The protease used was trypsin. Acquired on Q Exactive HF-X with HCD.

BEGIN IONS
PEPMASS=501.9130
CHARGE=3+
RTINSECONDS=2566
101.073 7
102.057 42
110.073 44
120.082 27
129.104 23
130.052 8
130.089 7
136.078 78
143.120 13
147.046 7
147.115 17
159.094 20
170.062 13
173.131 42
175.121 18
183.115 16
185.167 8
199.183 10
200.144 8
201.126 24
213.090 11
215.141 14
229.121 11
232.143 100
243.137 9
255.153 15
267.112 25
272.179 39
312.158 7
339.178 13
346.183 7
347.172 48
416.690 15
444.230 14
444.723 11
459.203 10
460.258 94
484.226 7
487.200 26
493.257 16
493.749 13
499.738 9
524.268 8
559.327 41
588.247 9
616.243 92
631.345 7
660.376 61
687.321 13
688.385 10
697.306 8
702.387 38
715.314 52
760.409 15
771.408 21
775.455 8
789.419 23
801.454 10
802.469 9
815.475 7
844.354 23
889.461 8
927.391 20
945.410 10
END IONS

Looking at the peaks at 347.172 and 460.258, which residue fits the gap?
The distance between the peaks is 113.086, which fits the residue mass of leucine or isoleucine (L/I), 113.084.

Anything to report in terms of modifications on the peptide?
Modifications to report: none.

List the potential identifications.
- HEGYEVETVLDGR, 99%

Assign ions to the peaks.
232.143 -> y2+, 460.258 -> y4+, 616.243 -> b5+, 136.078 -> immonium Y, 660.376 -> y6+, 715.314 -> b6+, 347.172 -> y3+, 110.073 -> immonium H, 102.057 -> immonium E, 173.131 -> int(TV-CO), 559.327 -> y5+, 487.200 -> b4+, 267.112 -> b2+, 201.126 -> int(TV), 844.354 -> b7+, 789.419 -> y7+, 771.408 -> y7-H2O+, 927.391 -> b8-H2O+, 175.121 -> y1+, 183.115 -> int(TV-H2O), 687.321 -> a6+, 229.121 -> int(EV), 459.203 -> a4+, 945.410 -> b8+, 588.247 -> a5+, 697.306 -> b6-H2O+

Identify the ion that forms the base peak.
Ion y2+ is the peak at m/z 232.143: the last 2 residues (GR), charge 1+.

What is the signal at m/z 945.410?
The ion observed at m/z 945.410 is b8+. It represents the first 8 residues (HEGYEVET), charge 1+.

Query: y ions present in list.
y1, y2, y3, y4, y5, y6 and y7.